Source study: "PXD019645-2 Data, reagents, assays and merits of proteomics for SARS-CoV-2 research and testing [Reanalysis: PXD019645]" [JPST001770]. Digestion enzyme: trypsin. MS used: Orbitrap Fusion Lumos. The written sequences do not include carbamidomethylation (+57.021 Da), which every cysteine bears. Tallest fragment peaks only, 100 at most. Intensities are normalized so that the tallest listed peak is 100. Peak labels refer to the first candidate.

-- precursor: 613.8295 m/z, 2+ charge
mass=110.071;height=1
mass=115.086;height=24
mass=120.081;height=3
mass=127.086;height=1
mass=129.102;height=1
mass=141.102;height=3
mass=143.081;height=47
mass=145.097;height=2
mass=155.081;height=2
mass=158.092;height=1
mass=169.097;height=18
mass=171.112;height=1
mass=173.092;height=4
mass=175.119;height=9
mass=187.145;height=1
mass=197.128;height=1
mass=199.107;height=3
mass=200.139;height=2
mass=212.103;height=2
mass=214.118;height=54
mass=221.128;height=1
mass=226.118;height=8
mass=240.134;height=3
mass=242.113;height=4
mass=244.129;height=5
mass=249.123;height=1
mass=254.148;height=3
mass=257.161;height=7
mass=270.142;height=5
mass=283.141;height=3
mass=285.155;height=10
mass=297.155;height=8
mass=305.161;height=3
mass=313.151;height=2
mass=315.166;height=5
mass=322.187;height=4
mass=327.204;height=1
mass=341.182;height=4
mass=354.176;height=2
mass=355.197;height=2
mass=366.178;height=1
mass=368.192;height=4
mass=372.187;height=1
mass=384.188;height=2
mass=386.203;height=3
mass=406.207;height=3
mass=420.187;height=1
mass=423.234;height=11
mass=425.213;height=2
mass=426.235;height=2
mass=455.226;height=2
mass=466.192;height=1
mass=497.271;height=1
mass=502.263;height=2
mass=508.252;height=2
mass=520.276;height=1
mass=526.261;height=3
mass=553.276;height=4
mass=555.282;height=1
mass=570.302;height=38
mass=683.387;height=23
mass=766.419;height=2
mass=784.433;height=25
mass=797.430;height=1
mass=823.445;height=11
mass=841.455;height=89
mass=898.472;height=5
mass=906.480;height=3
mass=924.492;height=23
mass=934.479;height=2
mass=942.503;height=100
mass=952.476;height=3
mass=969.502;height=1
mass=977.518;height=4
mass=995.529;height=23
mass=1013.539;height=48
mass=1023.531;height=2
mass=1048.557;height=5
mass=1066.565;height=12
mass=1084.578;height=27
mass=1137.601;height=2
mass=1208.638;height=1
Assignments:
  175.119 y1
  322.187 y2
  423.234 y3
  570.302 y4
  683.387 y5
  784.433 y6
  841.455 y7
  942.503 y8
  1013.539 y9
  1084.578 y10
  143.081 b2
  214.118 b3
  285.155 b4
  386.203 b5
  158.092 y1-NH3
  305.161 y2-NH3
  406.207 y3-NH3
  553.276 y4-NH3
  766.419 y6-H2O
  823.445 y7-H2O
  924.492 y8-H2O
  995.529 y9-H2O
  1066.565 y10-H2O
  1137.601 y11-H2O
  368.192 b5-H2O
  425.213 b6-H2O
  526.261 b7-H2O
  115.086 a2
  257.161 a4
  145.097 int AT-CO
  155.081 int AT-H2O
  173.092 int AT
  221.128 int FT-CO
  226.118 int AAT-H2O
  244.129 int AAT
  249.123 int FT
  315.166 int AAAT
  120.081 imm(F)
Interpretation: AAAATGTIFTFR
ID confidence: high, 99%
Modified residues: none
Formula: C56H87N15O16
Precursor error: -0.9 ppm
Matched intensity: 85%
Cleavages seen: 10 of 11
Observed mass: 1225.644 Da
Order not shown by the fragments: none